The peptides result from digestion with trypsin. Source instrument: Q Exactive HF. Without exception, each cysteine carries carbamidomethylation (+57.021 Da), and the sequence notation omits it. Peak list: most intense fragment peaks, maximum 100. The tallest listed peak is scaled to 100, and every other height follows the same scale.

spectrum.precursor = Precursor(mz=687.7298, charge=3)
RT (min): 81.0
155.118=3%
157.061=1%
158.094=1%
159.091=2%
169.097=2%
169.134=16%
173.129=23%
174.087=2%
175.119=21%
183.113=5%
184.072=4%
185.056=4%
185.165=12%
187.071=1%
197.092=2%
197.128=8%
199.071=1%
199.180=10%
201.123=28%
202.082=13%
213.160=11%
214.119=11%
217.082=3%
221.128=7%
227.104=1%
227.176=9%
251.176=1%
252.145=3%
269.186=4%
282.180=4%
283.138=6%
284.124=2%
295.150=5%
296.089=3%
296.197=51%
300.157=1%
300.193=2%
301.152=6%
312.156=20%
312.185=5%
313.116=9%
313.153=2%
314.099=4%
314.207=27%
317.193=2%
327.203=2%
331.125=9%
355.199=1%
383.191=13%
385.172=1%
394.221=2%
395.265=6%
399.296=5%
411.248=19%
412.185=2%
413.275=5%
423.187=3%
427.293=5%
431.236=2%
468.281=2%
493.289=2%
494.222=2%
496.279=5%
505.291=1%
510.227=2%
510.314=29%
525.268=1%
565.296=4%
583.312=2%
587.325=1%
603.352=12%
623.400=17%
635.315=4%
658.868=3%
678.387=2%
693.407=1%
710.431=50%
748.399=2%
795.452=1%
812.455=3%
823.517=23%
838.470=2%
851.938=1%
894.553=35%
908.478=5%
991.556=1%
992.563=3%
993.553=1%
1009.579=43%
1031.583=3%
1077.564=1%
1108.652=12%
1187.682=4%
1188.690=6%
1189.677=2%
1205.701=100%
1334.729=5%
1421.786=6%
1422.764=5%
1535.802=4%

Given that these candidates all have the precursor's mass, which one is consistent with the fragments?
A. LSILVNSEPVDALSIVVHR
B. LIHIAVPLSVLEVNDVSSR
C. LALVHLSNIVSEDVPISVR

A, LSILVNSEPVDALSIVVHR. Matches among the b and y ions: 18 for A, 2 for B and 1 for C.

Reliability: 99%
Assigned peaks:
y1 175.12
y3 411.25
y4 510.31
y5 623.40
y6 710.43
y7 823.52
y8 894.55
y9 1009.58
y9 2+ 505.29
y10 1108.65
y11 1205.70
y11 2+ 603.35
y12 1334.73
y13 1421.79
y14 1535.80
b2 201.12
b3 314.21
b4 427.29
y1-NH3 158.09
y2-NH3 295.15
y3-NH3 394.22
y4-NH3 493.29
y6-NH3 693.41
y9-H2O 991.56
y9-NH3 992.56
y11-H2O 1187.68
y11-NH3 1188.69
y12-H2O 2+ 658.87
b2-H2O 183.11
b3-H2O 296.20
b8-H2O 838.47
a2 173.13
a4 399.30
int. PV-CO 169.13
int. NS-CO 174.09
int. NS-H2O 184.07
int. LV-CO 185.17
int. DA 187.07
int. PV 197.13
int. SE-H2O 199.07
int. IL-CO 199.18
int. NS 202.08
int. LV 213.16
int. VN 214.12
int. SE 217.08
int. EP 227.10
int. IL 227.18
int. SIV-H2O 282.18
int. VNS-H2O 283.14
int. DAL 300.16
int. SIV 300.19
int. VNS 301.15
int. PVD 312.16
int. NSE-H2O 313.12
int. LVN 327.20
int. NSE 331.13
int. PVDA 383.19
int. SILV 413.28
int. PVDAL 496.28
int. PVDALS 583.31